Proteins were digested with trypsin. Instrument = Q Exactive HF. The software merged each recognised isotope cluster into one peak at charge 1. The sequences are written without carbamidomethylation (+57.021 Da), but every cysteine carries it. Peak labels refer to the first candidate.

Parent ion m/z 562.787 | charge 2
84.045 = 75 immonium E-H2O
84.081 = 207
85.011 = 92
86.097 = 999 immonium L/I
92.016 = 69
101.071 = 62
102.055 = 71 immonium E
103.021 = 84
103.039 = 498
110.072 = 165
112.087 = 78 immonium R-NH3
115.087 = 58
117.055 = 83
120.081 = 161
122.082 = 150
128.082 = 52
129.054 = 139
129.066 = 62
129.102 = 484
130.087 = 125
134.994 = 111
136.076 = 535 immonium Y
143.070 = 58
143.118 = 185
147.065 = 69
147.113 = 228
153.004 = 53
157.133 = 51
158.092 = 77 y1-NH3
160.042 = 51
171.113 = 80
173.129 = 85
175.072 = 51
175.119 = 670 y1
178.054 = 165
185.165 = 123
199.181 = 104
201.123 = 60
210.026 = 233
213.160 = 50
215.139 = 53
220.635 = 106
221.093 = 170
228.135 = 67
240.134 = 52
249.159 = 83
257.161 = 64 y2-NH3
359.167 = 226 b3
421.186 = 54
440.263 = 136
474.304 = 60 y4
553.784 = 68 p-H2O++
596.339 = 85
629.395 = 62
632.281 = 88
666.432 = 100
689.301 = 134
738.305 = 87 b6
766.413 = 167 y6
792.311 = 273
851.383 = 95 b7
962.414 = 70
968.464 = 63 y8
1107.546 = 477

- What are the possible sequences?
  RSDYESIVR
Estimated confidence: very high

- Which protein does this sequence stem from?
  Polyphosphatidylinositol phosphatase INP53 (INP53, Q12271, Saccharomyces cerevisiae), residues 717 to 725.

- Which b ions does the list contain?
  b3, b6 and b7.